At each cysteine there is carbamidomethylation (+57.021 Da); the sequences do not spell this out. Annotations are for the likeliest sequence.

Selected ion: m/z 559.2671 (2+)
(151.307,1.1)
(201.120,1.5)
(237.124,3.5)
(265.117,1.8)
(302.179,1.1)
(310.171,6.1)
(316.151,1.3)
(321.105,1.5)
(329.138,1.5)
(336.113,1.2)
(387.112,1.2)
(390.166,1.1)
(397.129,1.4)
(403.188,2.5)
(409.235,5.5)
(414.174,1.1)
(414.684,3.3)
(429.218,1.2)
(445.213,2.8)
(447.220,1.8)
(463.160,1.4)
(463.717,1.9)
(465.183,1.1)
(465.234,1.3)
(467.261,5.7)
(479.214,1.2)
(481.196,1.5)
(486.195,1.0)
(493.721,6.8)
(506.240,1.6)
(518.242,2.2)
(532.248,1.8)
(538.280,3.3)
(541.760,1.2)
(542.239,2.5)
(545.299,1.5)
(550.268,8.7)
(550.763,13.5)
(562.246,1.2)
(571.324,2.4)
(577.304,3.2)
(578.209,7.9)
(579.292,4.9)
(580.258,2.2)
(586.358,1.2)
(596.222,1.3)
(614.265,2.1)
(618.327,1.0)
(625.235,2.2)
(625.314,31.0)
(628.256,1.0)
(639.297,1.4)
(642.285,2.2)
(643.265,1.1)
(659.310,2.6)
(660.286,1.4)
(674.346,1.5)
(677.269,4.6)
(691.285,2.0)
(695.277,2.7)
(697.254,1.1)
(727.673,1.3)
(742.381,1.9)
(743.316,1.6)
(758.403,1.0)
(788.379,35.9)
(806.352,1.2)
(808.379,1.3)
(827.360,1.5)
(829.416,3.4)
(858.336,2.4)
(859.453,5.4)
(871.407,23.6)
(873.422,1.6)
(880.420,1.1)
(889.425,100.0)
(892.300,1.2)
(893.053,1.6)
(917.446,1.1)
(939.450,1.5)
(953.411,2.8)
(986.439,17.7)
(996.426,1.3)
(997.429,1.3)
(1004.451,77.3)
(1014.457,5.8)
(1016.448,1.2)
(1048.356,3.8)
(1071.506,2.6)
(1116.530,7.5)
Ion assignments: a2 = 201.120 | internal TY-CO = 237.124 | internal TY = 265.117 | y2 = 310.171 | internal SEV = 316.151 | y7++ = 445.213 | internal YSEV = 479.214 | y8-H2O++ = 493.721 | y4 = 538.280 | precursor-H2O++ = 550.268 | precursor-NH3++ = 550.763 | b5-H2O = 562.246 | b5 = 580.258 | y5 = 625.314 | b6-H2O = 691.285 | y6 = 788.379 | b7 = 808.379 | y7-H2O = 871.407 | y7 = 889.425 | b8-H2O = 953.411 | y8-H2O = 986.439 | y8 = 1004.451
Hits:
- LDTYSEVYK - 99%
Theoretical neutral mass: 1116.5339 Da | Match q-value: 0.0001 | Protein match: 40S ribosomal protein S7 (PDIGIT_LOCUS3945, A0A9W4U8S5) | Position in protein: 216-224

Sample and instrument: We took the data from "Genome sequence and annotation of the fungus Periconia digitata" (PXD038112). Species of origin: Periconia digitata. Recorded for this sample: strain: Y3 (CNCM I-4278); material: mycelium. Protein digestion was performed with trypsin. The instrument used was timsTOF Pro.